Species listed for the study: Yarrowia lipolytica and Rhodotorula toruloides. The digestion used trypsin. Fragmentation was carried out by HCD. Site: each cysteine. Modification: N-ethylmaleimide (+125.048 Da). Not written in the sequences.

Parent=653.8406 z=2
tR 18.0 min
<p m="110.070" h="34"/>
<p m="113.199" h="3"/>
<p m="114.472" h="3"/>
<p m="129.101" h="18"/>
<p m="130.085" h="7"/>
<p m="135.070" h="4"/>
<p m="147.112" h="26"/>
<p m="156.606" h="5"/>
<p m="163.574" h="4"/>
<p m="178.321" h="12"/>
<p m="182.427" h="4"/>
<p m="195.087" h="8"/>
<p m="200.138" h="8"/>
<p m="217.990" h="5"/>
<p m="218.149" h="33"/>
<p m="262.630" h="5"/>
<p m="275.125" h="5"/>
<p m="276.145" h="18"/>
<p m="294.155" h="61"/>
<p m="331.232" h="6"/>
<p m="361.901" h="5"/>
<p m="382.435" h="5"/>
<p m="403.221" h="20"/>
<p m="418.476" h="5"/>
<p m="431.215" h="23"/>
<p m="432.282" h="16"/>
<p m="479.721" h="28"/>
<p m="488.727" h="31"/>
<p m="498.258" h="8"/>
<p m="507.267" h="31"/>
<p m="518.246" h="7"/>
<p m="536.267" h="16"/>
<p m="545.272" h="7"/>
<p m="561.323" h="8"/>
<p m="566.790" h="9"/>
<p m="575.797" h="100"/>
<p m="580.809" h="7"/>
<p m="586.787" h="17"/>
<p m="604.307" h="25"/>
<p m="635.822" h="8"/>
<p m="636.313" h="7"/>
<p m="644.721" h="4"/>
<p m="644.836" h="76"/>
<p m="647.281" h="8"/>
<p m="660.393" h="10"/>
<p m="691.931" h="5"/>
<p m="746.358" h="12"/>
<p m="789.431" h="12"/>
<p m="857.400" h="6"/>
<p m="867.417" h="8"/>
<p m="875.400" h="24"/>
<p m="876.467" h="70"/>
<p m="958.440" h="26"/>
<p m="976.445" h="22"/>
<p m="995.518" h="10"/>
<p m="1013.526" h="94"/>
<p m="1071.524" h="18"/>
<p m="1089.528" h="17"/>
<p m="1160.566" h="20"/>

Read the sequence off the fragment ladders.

Taking the precursor at m/z 653.8406 with its charge of 2+, we get a neutral mass of 1305.667 Da.

Stepping through the y ions from the C-terminus, beginning from water plus a proton (19.018):
y1 147.112: +128.094 = K
y2 218.149: +71.037 = A
y3 331.232: +113.083 = L/I
y4 432.282: +101.050 = T
y5 561.323: +129.041 = E
y6 660.393: +99.070 = V
y7 789.431: +129.038 = E
y8 876.467: +87.036 = S
y9 1013.526: +137.059 = H
Step from the last y ion to MH+: 293.15 = possibly H + R

b series, read from the N-terminus, starting from a proton (1.007):
b? 294.155: +293.148 = possibly H + R
b? 431.215: +137.060 = H
b? 518.246: +87.031 = S
b? 647.281: +129.035 = E
b? 746.358: +99.077 = V
b? 875.400: +129.042 = E
b? 976.445: +101.045 = T
b? 1089.528: +113.083 = L/I
b? 1160.566: +71.038 = A
Subtracting water and the last b ion from MH+: 128.10 = K

Combined: {293.148}HSEVETLAK. These steps give only the mass of each gap. L = Leu or Ile.

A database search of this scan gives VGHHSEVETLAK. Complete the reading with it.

The gap of 293.148 is VGH, calculated 293.149.
Peptide mass: 1305.668 Da (calculated).

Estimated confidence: very high, 99%
Peak labels: 575.797 -> y10 2+, 1013.526 -> y9, 644.836 -> prec-H2O 2+, 876.467 -> y8, 294.155 -> b3, 110.070 -> imm(H), 218.149 -> y2, 507.267 -> y9 2+, 488.727 -> b9 2+, 479.721 -> b9-H2O 2+, 147.112 -> y1, 958.440 -> b9-H2O, 604.307 -> y11 2+, 875.400 -> b8, 431.215 -> b4, 976.445 -> b9, 1160.566 -> b11, 403.221 -> a4, 1071.524 -> b10-H2O, 129.101 -> a2, 276.145 -> b3-H2O, 1089.528 -> b10, 432.282 -> y4, 536.267 -> b10-H2O 2+, 789.431 -> y7, 746.358 -> b7, 995.518 -> y9-H2O, 660.393 -> y6, 566.790 -> y10-H2O 2+, 498.258 -> y9-H2O 2+, 647.281 -> b6, 200.138 -> y2-H2O, 195.087 -> int GH, 561.323 -> y5, 130.085 -> y1-NH3, 518.246 -> b5, 545.272 -> b10 2+, 857.400 -> b8-H2O, 331.232 -> y3, 275.125 -> int HH